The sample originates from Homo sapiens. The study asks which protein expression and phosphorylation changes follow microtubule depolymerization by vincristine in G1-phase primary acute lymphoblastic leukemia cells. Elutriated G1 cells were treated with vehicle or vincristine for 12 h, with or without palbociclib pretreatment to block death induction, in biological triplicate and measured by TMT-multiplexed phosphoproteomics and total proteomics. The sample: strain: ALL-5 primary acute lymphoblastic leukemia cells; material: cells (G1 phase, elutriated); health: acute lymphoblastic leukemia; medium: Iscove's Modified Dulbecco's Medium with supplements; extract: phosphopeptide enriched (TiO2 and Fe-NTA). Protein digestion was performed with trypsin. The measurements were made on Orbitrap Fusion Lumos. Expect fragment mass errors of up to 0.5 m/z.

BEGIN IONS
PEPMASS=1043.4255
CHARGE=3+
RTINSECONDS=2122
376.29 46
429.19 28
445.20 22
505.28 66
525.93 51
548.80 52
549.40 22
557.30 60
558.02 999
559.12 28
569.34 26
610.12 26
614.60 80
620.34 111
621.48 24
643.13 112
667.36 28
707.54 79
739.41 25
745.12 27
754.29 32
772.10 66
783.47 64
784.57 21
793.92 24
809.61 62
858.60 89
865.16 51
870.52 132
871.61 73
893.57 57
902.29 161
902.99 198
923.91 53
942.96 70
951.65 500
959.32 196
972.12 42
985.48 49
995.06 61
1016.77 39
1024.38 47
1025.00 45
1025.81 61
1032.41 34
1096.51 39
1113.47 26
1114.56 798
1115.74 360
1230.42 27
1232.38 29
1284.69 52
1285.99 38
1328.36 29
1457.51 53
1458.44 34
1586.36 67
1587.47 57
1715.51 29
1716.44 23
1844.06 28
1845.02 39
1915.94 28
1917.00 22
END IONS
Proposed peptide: [+229.1629]-QAS[+79.9663]ASYDS[+79.9663]EEEEEGLPM[+15.9949]SYDEK[+229.1629]
How sure: 60%
Other contenders: [+229.1629]-QAS[+79.9663]ASY[+79.9663]DSEEEEEGLPM[+15.9949]SYDEK[+229.1629] (15%); [+229.1629]-QASAS[+79.9663]YDS[+79.9663]EEEEEGLPM[+15.9949]SYDEK[+229.1629] (15%); [+229.1629]-QAS[+79.9663]AS[+79.9663]YDSEEEEEGLPM[+15.9949]SYDEK[+229.1629] (5%)
The doubt is over which residue is modified.
Protein: Bromodomain-containing protein 3 (BRD3, Q15059)
Organism: Homo sapiens
Measured neutral mass: 3127.255 Da
Interpreted peaks under the best match: {"376.29": "y1", "429.19": "b2", "505.28": "y2", "558.02": "y7²⁺", "569.34": "b4-H3PO4", "620.34": "y3", "621.48": "y3 M+1", "643.13": "y9²⁺", "667.36": "b4", "707.54": "y10²⁺", "754.29": "b5", "772.10": "y11²⁺", "783.47": "y4", "784.57": "y4 M+1", "793.92": "b11²⁺", "858.60": "b12²⁺", "870.52": "y5", "871.61": "y5 M+1", "902.29": "b14-H3PO4²⁺", "951.65": "b14²⁺", "959.32": "b15-H3PO4²⁺", "1032.41": "b7", "1096.51": "y7-H2O", "1114.56": "y7", "1115.74": "y7 M+1", "1230.42": "b9-H3PO4", "1284.69": "y9", "1457.51": "b10", "1458.44": "b10 M+1", "1715.51": "b12", "1716.44": "b12 M+1"}